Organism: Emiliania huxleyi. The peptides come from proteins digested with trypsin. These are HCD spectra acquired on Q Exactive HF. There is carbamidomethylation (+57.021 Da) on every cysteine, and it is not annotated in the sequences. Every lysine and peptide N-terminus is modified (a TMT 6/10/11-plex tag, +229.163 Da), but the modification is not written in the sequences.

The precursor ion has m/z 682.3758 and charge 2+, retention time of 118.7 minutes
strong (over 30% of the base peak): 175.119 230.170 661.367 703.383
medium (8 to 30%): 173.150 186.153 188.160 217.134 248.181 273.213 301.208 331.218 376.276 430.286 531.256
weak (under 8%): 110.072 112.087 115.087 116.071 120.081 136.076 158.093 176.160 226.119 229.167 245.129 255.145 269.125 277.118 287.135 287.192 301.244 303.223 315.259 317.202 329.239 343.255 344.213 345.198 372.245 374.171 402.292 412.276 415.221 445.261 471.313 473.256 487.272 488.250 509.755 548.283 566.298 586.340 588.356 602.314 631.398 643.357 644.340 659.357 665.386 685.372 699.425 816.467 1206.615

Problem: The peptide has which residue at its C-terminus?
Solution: R (arginine).

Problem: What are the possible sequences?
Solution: TVTGDIPFER
Probability: 99%
Also possible: none

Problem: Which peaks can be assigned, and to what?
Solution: 112.087 -> imm. R-NH3, 120.081 -> imm. F, 158.093 -> y1-NH3, 175.119 -> y1, 230.170 -> intact tag, 287.135 -> y2-NH3, 303.223 -> a1, 331.218 -> b1, 374.171 -> internal-PFE, 402.292 -> a2, 412.276 -> b2-H2O, 430.286 -> b2, 531.256 -> y4-NH3, 548.283 -> y4, 588.356 -> b4, 643.357 -> y5-H2O, 644.340 -> y5-NH3, 661.367 -> y5, 685.372 -> b5-H2O, 703.383 -> b5, 816.467 -> b6

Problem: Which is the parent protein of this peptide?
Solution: Peptidyl-prolyl cis-trans isomerase (EMIHUDRAFT_363813, R1FDT9), residues 184 to 193.

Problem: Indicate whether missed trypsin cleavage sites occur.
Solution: Zero missed sites.